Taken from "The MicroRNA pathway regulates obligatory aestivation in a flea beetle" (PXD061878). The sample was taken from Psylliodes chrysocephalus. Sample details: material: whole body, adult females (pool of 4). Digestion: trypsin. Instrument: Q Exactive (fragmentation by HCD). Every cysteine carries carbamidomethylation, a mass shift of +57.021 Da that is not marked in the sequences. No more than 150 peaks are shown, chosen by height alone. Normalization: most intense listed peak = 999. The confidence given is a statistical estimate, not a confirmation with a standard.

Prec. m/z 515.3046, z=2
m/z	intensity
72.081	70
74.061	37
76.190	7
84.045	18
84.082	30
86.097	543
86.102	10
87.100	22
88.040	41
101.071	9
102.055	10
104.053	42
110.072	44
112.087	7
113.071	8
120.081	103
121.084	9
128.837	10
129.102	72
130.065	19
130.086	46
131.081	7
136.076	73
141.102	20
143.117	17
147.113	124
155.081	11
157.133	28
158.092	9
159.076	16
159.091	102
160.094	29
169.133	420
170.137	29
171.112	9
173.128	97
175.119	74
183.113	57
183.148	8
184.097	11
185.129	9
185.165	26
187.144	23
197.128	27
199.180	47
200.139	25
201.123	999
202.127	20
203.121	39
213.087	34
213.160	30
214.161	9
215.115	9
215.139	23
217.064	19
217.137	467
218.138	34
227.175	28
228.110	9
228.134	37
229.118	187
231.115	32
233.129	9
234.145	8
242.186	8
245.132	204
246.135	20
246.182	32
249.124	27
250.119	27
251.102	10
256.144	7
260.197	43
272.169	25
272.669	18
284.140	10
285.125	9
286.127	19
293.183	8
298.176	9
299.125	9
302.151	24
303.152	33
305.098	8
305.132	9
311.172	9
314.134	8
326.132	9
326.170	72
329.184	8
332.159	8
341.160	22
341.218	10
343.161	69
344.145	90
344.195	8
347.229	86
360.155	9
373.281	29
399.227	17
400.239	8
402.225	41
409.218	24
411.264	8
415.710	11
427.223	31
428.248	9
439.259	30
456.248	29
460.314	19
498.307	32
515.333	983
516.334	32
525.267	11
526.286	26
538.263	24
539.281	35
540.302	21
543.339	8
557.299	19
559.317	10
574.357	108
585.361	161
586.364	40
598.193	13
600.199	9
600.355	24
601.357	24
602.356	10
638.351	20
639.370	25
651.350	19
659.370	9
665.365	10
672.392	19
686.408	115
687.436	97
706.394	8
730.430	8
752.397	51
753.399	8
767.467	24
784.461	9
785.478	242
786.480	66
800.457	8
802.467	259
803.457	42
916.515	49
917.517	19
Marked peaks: y1 +K at 147.113; y2 +L at 260.197; y3 +I at 373.281; y5 +PD at 585.361; y5++ at 293.183; y6 +T at 686.408; y7 +V at 785.478; y8 +M at 916.515; b2 +LM at 245.132; y1-H2O at 129.102; y1-NH3 at 130.086; y2-H2O at 242.186; y7-H2O at 767.467; b7-H2O at 752.397; a2 at 217.137; internal-VTP at 298.176; internal-TPD at 314.134; internal-PDI at 326.170; immonium V at 72.081; immonium T at 74.061; immonium K-NH3 at 84.082; immonium L/I at 86.097; immonium D at 88.040; immonium M at 104.053; immonium L/I M+1 at 87.100; a2 M+1 at 218.138; b2 M+1 at 246.135; y5 M+1 at 586.364; b7-H2O M+1 at 753.399; y7 M+1 at 786.480; y8 M+1 at 917.517
Candidates:
- LMVTPDILK: 99%
Elemental formula: C47H84N10O13S; Monoisotopic mass: 1028.5940 Da; Organism: Psylliodes chrysocephalus; Neutral mass: 1028.595 Da; Residues whose order the peaks leave open: P5-D6